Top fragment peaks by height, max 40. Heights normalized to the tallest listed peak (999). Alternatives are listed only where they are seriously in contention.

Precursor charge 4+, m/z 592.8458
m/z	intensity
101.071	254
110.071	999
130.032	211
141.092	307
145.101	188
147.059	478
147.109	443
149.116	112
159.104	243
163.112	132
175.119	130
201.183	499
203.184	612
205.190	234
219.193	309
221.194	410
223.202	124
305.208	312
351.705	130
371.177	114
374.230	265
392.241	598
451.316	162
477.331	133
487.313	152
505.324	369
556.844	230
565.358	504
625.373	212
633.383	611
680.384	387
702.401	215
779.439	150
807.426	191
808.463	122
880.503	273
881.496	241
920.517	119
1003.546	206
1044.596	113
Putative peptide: (itraq8)-SIQC(pam)LTVHK(itraq8)NGGK(itraq8), 0.90
Modified residues: an iTRAQ 8-plex tag on the N-terminus, propionamide on C4, an iTRAQ 8-plex tag on K9 and an iTRAQ 8-plex tag on K13
Monoisotopic mass: 2367.3825 Da
Share of listed intensity explained: 40%
Backbone bonds with an ion: 7 of 12
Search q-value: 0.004
Residues whose order the peaks leave open: T6-N10
Explained peaks:
110.071: immonium H
633.383: b3
392.241: b1
565.358: y3
505.324: b2
305.208: cleaved tag
101.071: immonium Q
1003.546: b6-H2O
807.426: b4
451.316: y1
487.313: b2-H2O
477.331: a2
920.517: b5

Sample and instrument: The sample originates from Capra hircus. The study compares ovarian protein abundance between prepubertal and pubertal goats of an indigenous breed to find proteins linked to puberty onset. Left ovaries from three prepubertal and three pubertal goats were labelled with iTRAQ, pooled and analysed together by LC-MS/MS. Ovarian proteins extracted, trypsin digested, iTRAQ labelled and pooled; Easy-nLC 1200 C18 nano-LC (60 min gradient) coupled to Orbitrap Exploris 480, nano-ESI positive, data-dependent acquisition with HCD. Proteolysis: trypsin.